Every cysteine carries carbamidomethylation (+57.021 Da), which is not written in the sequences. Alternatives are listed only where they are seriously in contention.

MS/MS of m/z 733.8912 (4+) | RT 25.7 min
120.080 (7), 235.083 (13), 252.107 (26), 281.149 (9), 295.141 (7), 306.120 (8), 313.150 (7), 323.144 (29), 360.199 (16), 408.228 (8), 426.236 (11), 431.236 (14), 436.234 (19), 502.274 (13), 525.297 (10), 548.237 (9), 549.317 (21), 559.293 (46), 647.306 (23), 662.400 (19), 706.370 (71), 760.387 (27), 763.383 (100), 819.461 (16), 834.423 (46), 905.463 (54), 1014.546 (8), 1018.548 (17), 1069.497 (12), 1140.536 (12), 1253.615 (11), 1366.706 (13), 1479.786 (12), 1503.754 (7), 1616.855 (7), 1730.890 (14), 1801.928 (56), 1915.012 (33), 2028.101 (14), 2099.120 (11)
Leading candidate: NHAIILPDADRDATLNALIAAGFGAAGQR
Probability correct: 99%
Mods: none | Molecular formula: C127H206N40O40 | Calculated mass: 2931.5315 Da | Error: +1.4 ppm | Explained intensity: 78%
Annotation: 763.383 [y8]; 706.370 [y7]; 1801.928 [b17]; 905.463 [y10]; 834.423 [y9]; 559.293 [y6]; 1915.012 [b18]; 323.144 [b3]; 252.107 [b2]; 549.317 [b5]; 662.400 [b6]; 436.234 [b4]; 1018.548 [y11]; 360.199 [y3]; 431.236 [y4]; 1730.890 [b16]; 2028.101 [b19]; 235.083 [b2-NH3]; 502.274 [y5]; 2099.120 [b20]; 306.120 [b3-NH3]; 1014.546 [b19^2]; 1616.855 [b15]; 1503.754 [b14]; 120.080 [imm F]

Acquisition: Recorded for this sample: organism: Hordeum vulgare; strain: Golden Promise; material: embryo; extract: phosphopeptide enrichment (HAMMOC, titania). Proteolysis: trypsin. The instrument used was TripleTOF 5600.